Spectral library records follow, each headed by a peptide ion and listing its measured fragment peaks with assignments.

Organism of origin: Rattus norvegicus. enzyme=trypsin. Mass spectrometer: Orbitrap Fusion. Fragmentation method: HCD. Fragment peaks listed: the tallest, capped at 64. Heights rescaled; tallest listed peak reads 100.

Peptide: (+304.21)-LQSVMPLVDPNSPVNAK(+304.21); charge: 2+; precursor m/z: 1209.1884
173.500 ... 14
179.170 ... 3
183.149 ... 4 (int PL-CO)
211.144 ... 6 (int PL)
212.103 ... 6 (int PN)
230.170 ... 23
232.177 ... 6
233.180 ... 12
299.135 ... 9 (int PNS)
305.214 ... 36 (intact tag)
310.212 ... 4 (int PLV)
311.171 ... 6 (int PVN)
315.166 ... 4 (int QSV)
342.184 ... 4 (int MPL)
382.208 ... 3 (int PVNA)
388.288 ... 8
390.303 ... 29 (a1)
398.203 ... 3 (int NSPV)
414.161 ... 4 (int DPNS)
417.295 ... 4
418.298 ... 78 (b1)
425.239 ... 16 (int PLVD)
450.317 ... 4
451.320 ... 61 (y1)
495.256 ... 5 (int PNSPV)
518.362 ... 8 (a2)
522.357 ... 33 (y2)
546.320 ... 6
546.357 ... 54 (b2)
548.372 ... 8
556.280 ... 4
603.379 ... 4
605.394 ... 12 (a3)
615.378 ... 18 (b3-H2O)
619.373 ... 3 (y3-NH3)
632.387 ... 5
633.389 ... 80 (b3)
636.400 ... 48 (y3)
680.336 ... 8
686.452 ... 5
704.462 ... 32 (a4)
714.447 ... 26 (b4-H2O)
723.368 ... 4
732.457 ... 96 (b4)
746.436 ... 3
826.442 ... 3
832.521 ... 53 (y5)
835.503 ... 11 (a5)
863.498 ... 100 (b5)
901.485 ... 4
919.553 ... 22 (y6)
960.551 ... 5 (b6)
975.529 ... 4
1033.595 ... 5 (y7)
1045.639 ... 5 (a7)
1073.634 ... 17 (b7)
1112.635 ... 4 (y8-H2O)
1113.623 ... 12 (y8-NH3)
1130.648 ... 61 (y8)
1172.703 ... 10 (b8)
1228.651 ... 3 (y9-NH3)
1245.675 ... 12 (y9)
1287.730 ... 21 (b9)
1554.882 ... 8 (y12)
Conf.: very strong, 99%

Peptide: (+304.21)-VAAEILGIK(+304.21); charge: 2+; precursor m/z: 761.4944
120.081 ... 13
136.076 ... 7
173.150 ... 4
173.499 ... 17
175.119 ... 9
179.170 ... 3
201.123 ... 4
230.170 ... 51
232.177 ... 9
233.180 ... 16
248.194 ... 5
272.124 ... 5 (int AAE)
272.172 ... 3
276.215 ... 4
304.231 ... 5
305.215 ... 54 (intact tag)
314.171 ... 4 (int AEI)
322.242 ... 3
323.225 ... 8
348.256 ... 3
376.288 ... 42 (a1)
385.208 ... 5 (int AAEI)
388.288 ... 13
404.283 ... 91 (b1)
406.262 ... 4
418.298 ... 10
420.242 ... 4
434.257 ... 4
442.274 ... 4
450.318 ... 3
451.320 ... 94 (y1)
462.289 ... 3
465.301 ... 3
475.320 ... 45 (b2)
518.363 ... 5 (a3)
522.357 ... 7
538.353 ... 12
546.357 ... 44 (b3)
547.340 ... 3
555.314 ... 4
564.404 ... 21 (y2)
621.425 ... 72 (y3)
634.370 ... 3
635.442 ... 3
645.426 ... 6
647.404 ... 10 (a4)
675.400 ... 100 (b4)
734.510 ... 38 (y4)
788.484 ... 80 (b5)
847.593 ... 16 (y5)
901.568 ... 39 (b6)
916.553 ... 3
958.588 ... 38 (b7)
976.637 ... 7 (y6)
1047.672 ... 9 (y7)
1071.673 ... 15 (b8)
1118.710 ... 13 (y8)
1217.778 ... 6
1292.821 ... 4
1360.850 ... 12
1361.851 ... 17
1363.860 ... 9
1364.859 ... 12
1366.867 ... 28
Conf.: very strong, 99%

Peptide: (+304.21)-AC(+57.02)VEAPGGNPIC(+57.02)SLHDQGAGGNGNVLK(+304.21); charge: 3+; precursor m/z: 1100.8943
173.497 ... 4
173.502 ... 6
183.149 ... 8 (int PI-CO)
211.144 ... 5 (int PI)
212.103 ... 3 (int NP)
230.170 ... 17
233.180 ... 10
253.093 ... 9 (int HD)
280.165 ... 4
281.124 ... 4
298.151 ... 7
305.214 ... 21 (intact tag)
326.146 ... 30 (int PGGN)
348.257 ... 9 (a1)
371.174 ... 8 (int PIC(+57.02))
376.251 ... 32 (b1)
382.700 ... 3
388.288 ... 6
397.183 ... 4
440.196 ... 5
450.317 ... 4
451.320 ... 64 (y1)
508.287 ... 9 (a2)
536.282 ... 33 (b2)
544.341 ... 3
564.404 ... 32 (y2)
580.787 ... 4
607.355 ... 12 (a3)
613.239 ... 5
629.314 ... 5
635.350 ... 24 (b3)
663.345 ... 4
663.472 ... 9 (y3)
736.398 ... 6 (a4)
764.393 ... 66 (b4)
777.515 ... 6 (y4)
785.916 ... 11 (y13++)
807.435 ... 9 (a5)
823.376 ... 7
834.428 ... 6
834.536 ... 13 (y5)
835.430 ... 100 (b5)
948.579 ... 5 (y6)
965.990 ... 3 (y16++)
989.504 ... 5 (b7)
991.972 ... 9 (b16++)
1000.486 ... 4
1005.600 ... 6 (y7)
1046.526 ... 8 (b8)
1056.001 ... 3 (b17++)
1062.621 ... 15 (y8)
1071.057 ... 6 (y18++)
1095.219 ... 4 (parent-NH3+++)
1132.574 ... 4 (a9)
1133.659 ... 5 (y9)
1148.514 ... 4
1160.568 ... 35 (b9)
1190.680 ... 12 (y10)
1233.627 ... 5 (y22++)
1301.714 ... 5 (y11-NH3)
1318.740 ... 6 (y11)
1370.705 ... 4 (b11)
1433.765 ... 7 (y12)
1570.818 ... 4 (y13)
Conf.: very strong, 99%